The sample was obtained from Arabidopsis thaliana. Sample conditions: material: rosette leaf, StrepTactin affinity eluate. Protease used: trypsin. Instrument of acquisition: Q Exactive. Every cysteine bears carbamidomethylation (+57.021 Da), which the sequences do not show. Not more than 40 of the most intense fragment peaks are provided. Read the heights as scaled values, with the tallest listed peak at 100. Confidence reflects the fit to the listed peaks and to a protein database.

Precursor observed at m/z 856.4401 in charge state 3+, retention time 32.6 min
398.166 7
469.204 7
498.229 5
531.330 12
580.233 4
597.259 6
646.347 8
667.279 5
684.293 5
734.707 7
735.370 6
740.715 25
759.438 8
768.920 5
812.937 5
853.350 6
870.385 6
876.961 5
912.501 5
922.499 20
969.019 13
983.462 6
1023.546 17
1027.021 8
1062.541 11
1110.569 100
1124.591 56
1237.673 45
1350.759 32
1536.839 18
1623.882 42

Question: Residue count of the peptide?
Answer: Length: 22 residues.

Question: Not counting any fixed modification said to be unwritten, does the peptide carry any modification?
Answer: No modification to report.

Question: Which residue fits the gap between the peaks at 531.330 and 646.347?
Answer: A gap of 115.017 fits aspartate (D), residue mass 115.027.

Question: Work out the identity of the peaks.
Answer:
* 531.33 = y4
* 646.35 = y5 +D
* 759.44 = y6 +L
* 922.50 = y7 +Y
* 1023.55 = y8 +T
* 1124.59 = y9 +T
* 1237.67 = y10 +L
* 1350.76 = y11 +L
* 1536.84 = y12 +W
* 768.92 = y12(2+)
* 1623.88 = y13 +S
* 969.02 = y16(2+) +NAQ
* 1110.57 = y19(2+) +PAD
* 740.72 = y19(3+)
* 398.17 = int. PADN
* 469.20 = int. PADNA
* 597.26 = int. PADNAQ

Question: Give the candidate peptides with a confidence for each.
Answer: FSLPADNAQSWLLTTYLDKDIR 99%